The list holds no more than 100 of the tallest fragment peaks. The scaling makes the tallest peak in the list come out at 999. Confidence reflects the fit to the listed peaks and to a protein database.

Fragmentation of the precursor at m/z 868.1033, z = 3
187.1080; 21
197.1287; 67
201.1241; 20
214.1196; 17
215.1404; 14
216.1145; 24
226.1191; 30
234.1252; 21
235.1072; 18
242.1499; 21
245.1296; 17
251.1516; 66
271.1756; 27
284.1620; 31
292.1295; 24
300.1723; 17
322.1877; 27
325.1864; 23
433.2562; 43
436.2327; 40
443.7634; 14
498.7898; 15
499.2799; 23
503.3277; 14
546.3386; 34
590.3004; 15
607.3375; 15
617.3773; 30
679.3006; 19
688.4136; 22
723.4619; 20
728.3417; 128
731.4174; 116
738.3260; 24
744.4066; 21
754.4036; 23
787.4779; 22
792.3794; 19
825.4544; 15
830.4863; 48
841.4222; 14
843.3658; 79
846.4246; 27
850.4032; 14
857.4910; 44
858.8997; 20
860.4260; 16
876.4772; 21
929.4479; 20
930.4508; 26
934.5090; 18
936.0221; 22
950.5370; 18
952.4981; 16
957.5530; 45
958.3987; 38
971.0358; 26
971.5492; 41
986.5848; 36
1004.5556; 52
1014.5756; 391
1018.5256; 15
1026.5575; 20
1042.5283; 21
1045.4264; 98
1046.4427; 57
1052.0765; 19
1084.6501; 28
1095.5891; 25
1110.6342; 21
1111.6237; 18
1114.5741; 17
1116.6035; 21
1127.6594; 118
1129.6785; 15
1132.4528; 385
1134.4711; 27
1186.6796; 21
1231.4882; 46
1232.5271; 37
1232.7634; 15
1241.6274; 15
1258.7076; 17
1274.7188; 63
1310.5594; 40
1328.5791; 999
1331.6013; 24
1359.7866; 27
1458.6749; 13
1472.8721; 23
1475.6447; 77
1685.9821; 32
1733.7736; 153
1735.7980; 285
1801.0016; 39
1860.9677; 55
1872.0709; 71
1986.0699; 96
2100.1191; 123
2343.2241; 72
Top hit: K[Carbamyl]VKPQVYAGLFPVSSDDYENFR [0.90]
Modified residues: carbamylation on K1
Formula: C119H176N30O36
Theoretical neutral mass: 2601.2864 Da
Share of listed intensity explained: 55%
Cleavages seen: 14 of 21
Measured neutral mass: 2601.288 Da
Ion assignments:
mz,ion
187.1080,int(VS)
197.1287,int(PV)
226.1191,int(PQ)
235.1072,int(YA)
242.1499,int(AGL)
245.1296,int(FP)
271.1756,b2
284.1620,int(PVS)
292.1295,int(YAG)
322.1877,y2
325.1864,int(PQV)
436.2327,y3
443.7634,b7^2
498.7898,b9-H2O^2
499.2799,b9-NH3^2
723.4619,b6
728.3417,y5
738.3260,y12^2
843.3658,y6
858.8997,y15^2
957.5530,b8
958.3987,y7
986.5848,a9
1014.5756,b9
1045.4264,y8
1110.6342,b10-NH3
1127.6594,b10
1132.4528,y9
1274.7188,b11
1310.5594,y11-H2O
1328.5791,y11
1475.6447,y12

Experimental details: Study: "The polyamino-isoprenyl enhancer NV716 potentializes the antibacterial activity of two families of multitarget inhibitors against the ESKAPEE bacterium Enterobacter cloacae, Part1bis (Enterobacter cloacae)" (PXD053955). The biological source of the sample is Enterobacter cloacae. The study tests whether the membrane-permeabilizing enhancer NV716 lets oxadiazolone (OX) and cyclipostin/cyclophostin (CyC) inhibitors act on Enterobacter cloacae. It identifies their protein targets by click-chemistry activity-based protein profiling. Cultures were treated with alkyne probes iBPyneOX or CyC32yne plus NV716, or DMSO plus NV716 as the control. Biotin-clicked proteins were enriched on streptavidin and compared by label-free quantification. The sample: strain: ATCC 23355; material: cell lysate; extract: streptavidin enrichment of click-labelled proteins. Proteins were digested with trypsin. The measurements were made on Q Exactive Plus. Multiply charged fragments may be listed at their singly charged m/z, since the data were charge-deconvoluted.